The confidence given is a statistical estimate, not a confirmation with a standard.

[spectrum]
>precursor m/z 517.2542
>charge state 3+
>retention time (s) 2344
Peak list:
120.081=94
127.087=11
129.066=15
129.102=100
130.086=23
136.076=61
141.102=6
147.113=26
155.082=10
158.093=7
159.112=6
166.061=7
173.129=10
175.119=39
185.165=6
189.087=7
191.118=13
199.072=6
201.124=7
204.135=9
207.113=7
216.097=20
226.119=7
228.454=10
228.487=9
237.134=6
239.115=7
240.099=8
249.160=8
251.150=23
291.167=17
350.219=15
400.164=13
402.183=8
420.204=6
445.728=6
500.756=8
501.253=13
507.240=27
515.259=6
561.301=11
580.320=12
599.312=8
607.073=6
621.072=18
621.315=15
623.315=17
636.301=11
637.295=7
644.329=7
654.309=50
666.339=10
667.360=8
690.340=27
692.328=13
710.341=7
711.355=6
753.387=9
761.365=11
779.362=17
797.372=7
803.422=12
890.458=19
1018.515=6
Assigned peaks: y1 = 147.113, y2 = 204.135, y3 = 291.167, y4 = 420.204, y5 = 507.240, y6 = 654.309, y7 = 753.387, b2 = 251.150, b3 = 350.219, b6 = 623.315, b7 = 710.341, b8 = 797.372, y1-H2O = 129.102, y1-NH3 = 130.086, y6-H2O = 636.301, b7-H2O = 692.328, b8-H2O = 779.362, imm F = 120.081
Ranking: {"LHVSGESSVFSESGK": "firm, 99%"}
PTMs: none | Elemental formula: C66H104N18O25 | Precursor error: -0.8 ppm | Observed mass: 1548.741 Da | Residues the ladder does not order: L1-H2, S4-E6
Probable second peptide in the scan: QQYLQSIEEREK/3 at m/z 517.60, with y4 = 561.301, y5 = 690.340, y6 = 803.422, y7 = 890.458, y8 = 1018.515

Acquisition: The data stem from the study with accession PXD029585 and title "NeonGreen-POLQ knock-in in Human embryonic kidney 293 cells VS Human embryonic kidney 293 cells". The specimen is from Homo sapiens. Pull-down of endogenously NeonGreen-tagged DNA polymerase theta (Polθ) from nuclear extracts of HEK-293T knock-in cells to identify its binding partners, compared with the same beads incubated in extracts of untagged parental HEK cells. The study addresses how Polθ repairs DNA double-strand breaks in mitosis and interacts with homologous recombination proteins; three independent experiments were analysed. Sample conditions: strain: HEK-293T; material: nuclear extract; extract: mNeonGreen-Trap immunoprecipitation. Proteolytic enzyme: trypsin. Acquisition details: instrument Orbitrap Exploris 480, fragmentation HCD.